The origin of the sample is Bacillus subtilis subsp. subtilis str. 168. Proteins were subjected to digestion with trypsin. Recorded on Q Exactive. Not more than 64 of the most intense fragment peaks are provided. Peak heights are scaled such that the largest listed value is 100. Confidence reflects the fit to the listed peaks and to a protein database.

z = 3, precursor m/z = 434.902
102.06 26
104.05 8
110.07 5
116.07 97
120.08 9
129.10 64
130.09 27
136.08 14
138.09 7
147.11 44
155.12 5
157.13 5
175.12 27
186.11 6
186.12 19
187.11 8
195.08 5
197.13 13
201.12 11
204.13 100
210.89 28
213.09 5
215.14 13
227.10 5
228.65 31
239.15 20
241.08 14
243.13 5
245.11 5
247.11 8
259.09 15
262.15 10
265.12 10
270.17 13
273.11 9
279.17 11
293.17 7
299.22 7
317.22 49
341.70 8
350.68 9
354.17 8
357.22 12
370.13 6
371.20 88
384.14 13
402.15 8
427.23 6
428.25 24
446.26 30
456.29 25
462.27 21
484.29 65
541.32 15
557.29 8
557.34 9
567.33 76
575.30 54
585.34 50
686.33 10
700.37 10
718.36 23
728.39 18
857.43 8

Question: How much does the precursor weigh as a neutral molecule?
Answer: First m/z − 1.00728, then × 3: 1301.684 Da.

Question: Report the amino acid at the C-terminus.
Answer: K = lysine.

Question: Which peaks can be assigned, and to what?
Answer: 147.11 is y1 +K; 204.13 is y2 +G; 317.22 is y3 +L; 446.26 is y4 +E; 575.30 is y5 +E; 718.36 is y6 +E(+14.02); 371.20 is b3 +VRD; 186.11 is b3++; 484.29 is b4 +L; 585.34 is b5 +T; 293.17 is b5++; 728.39 is b6 +E(+14.02); 857.43 is b7 +E; 129.10 is y1-H2O; 130.09 is y1-NH3; 186.12 is y2-H2O; 187.11 is y2-NH3; 428.25 is y4-H2O; 557.29 is y5-H2O; 350.68 is y6-H2O++; 239.15 is b2-NH3; 120.08 is b2-NH3++; 567.33 is b5-H2O; 456.29 is a4; 557.34 is a5; 197.13 is int LT-H2O; 215.14 is int LT; 227.10 is int TE(+14.02)-H2O; 241.08 is int EE-H2O; 243.13 is int EL; 245.11 is int TE(+14.02); 259.09 is int EE; 273.11 is int E(+14.02)E; 384.14 is int E(+14.02)EE-H2O; 402.15 is int E(+14.02)EE; 102.06 is imm(E)

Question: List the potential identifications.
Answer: VRDLTE(+14.02)EELGK
Posterior probability: 0.90
Runners-up: n/a